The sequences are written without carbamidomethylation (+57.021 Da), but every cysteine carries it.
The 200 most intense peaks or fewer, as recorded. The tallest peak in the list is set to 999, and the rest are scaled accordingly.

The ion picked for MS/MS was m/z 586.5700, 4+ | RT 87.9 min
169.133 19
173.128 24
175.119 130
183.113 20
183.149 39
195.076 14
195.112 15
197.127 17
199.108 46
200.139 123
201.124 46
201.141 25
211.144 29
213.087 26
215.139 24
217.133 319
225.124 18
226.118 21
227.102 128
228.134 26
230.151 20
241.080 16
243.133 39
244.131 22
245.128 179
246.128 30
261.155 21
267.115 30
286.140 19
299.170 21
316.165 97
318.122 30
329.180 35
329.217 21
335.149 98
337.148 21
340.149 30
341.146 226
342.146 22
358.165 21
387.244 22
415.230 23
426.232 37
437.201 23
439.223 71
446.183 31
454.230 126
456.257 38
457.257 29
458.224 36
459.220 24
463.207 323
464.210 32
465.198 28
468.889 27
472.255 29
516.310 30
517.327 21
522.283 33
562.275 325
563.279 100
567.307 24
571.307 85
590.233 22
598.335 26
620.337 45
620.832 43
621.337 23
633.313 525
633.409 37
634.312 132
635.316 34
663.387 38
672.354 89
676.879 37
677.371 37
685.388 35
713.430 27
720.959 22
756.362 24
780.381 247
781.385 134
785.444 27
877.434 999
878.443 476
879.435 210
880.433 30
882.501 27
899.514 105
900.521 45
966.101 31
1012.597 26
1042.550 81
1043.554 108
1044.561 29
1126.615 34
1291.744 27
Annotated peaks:
ion	m/z
internal-VP-CO	169.133
y1	175.119
b2-NH3	183.113
internal-LP-CO	183.149
internal-VP	197.127
internal-PE-CO	199.108
b2	200.139
b2 iso1	201.141
internal-LP	211.144
internal-IT	215.139
internal-PF-CO	217.133
internal-EI-H2O	225.124
internal-PE	227.102
internal-NL	228.134
internal-TK	230.151
internal-EI	243.133
internal-PF	245.128
internal-AVQ	299.170
internal-PFA	316.165
y2-NH3	318.122
b3	329.180
internal-TKV	329.217
y2	335.149
internal-PEN	341.146
internal-PEN iso1	342.146
y7++	439.223
y3-NH3	446.183
internal-PENL	454.230
b4	458.224
y3	463.207
y3 iso1	464.210
y4	562.275
y4 iso1	563.279
b5	571.307
b11++	620.337
b11++ iso1	620.832
b11++ iso2	621.337
y5	633.313
y5 iso1	634.312
y5 iso2	635.316
b6	672.354
b12++	676.879
y6	780.381
y6 iso1	781.385
y7	877.434
y7 iso1	878.443
b8	899.514
b8 iso1	900.521
Peptide call: AKEEITKVPENLLPFAVQCR via the M+1 peak (confidence 0.90)
Order taken from the database: A1-K2, K7-V8, P9-N11

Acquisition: Species sampled: Homo sapiens. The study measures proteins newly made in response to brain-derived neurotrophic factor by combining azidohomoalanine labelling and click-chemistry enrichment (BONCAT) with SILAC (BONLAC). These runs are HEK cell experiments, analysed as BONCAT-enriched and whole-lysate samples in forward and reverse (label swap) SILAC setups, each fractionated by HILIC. Experimental condition: material: cultured cells; fraction: HILIC fraction 14. Cleaved with trypsin. Fragmentation = HCD.